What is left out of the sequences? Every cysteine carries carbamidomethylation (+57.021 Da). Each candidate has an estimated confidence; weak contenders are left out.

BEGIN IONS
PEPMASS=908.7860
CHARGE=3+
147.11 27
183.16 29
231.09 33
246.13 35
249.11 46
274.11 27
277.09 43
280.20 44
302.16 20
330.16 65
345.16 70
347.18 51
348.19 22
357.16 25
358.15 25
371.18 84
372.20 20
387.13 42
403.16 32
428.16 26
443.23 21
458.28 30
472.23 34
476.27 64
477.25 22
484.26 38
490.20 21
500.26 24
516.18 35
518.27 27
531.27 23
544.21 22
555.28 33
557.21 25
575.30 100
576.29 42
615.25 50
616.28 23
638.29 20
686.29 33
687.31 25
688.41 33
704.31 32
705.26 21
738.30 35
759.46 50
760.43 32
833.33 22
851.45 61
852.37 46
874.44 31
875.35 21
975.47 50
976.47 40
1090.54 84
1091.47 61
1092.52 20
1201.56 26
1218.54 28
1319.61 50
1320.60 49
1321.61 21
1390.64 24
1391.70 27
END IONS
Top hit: EFAGIDAFPICLATQDTDAIVETVK (0.99)
Error: -0.1 ppm
Cleavages seen: 18 of 24
Source protein: Malate dehydrogenase (Oxaloacetate decarboxylating) (Tery_3983, Q10XL6)
Protein positions: 176-200
Organism: Trichodesmium erythraeum
Measured neutral mass: 2723.336 Da
Order not fixed by the main ion series: E1-F2, A3-I5, D6-A7, P9-I10, C11-L12
Marked peaks: [(147.11, "y1"), (246.13, "y2"), (249.11, "a2"), (277.09, "b2"), (330.16, "b3-H2O or y3-NH3"), (347.18, "y3"), (387.13, "b4-H2O"), (458.28, "y4-H2O"), (476.27, "y4"), (477.25, "y4 M+1"), (490.20, "a5"), (500.26, "b5-H2O"), (518.27, "b5"), (531.27, "b10++"), (557.21, "y5-H2O"), (575.30, "y5"), (576.29, "y5 M+1"), (615.25, "b6-H2O"), (616.28, "b6-H2O M+1"), (686.29, "b7-H2O"), (688.41, "y6"), (704.31, "b7"), (759.46, "y7"), (760.43, "y7 M+1"), (833.33, "b8-H2O"), (851.45, "b8"), (874.44, "y8"), (975.47, "y9"), (976.47, "y9 M+1"), (1090.54, "y10"), (1091.47, "y10 M+1"), (1201.56, "y11-NH3"), (1218.54, "y11"), (1319.61, "y12"), (1320.60, "y12 M+1"), (1390.64, "y13")]

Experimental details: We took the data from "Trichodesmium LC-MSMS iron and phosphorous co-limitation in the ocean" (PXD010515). Taxonomy: Trichodesmium erythraeum IMS101. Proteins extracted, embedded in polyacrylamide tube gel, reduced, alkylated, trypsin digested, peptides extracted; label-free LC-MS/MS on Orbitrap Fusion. The sample: strain: IMS101. Protein digestion was performed with trypsin. The peptides were measured on Orbitrap Fusion. Fragments were measured at unit resolution, so match them within 0.5 m/z.